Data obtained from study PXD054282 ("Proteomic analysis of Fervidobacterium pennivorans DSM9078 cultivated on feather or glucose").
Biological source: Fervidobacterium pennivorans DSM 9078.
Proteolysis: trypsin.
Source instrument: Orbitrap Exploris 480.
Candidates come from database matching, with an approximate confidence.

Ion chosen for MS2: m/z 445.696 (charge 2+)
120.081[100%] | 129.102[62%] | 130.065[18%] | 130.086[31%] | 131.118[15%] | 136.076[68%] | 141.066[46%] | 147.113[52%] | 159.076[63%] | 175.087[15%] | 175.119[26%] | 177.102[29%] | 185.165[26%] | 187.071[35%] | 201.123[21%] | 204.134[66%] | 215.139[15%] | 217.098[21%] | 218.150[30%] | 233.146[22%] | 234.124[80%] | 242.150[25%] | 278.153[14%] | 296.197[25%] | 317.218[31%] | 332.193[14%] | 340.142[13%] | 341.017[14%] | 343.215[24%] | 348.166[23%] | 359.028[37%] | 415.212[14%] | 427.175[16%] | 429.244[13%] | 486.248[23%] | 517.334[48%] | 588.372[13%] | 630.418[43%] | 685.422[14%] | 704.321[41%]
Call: GESMAHMK (0.99)
PTMs: none
Chemical formula: C35H59N11O12S2
Cleavages seen: 5 of 7
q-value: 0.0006
Protein match: Rubrerythrin (Ferpe_0520, H9UAW5)
Location: 15-22
Organism: Fervidobacterium pennivorans
Residues the ladder does not order: G1-E2, S3-M4
Peaks accounted for: 147.113 = y1; 278.153 = y2; 415.212 = y3; 486.248 = y4; 704.321 = y6; 187.071 = b2; 129.102 = y1-18; 130.086 = y1-17; 159.076 = a2; 340.142 = internal-MAH; 427.175 = internal-SMAH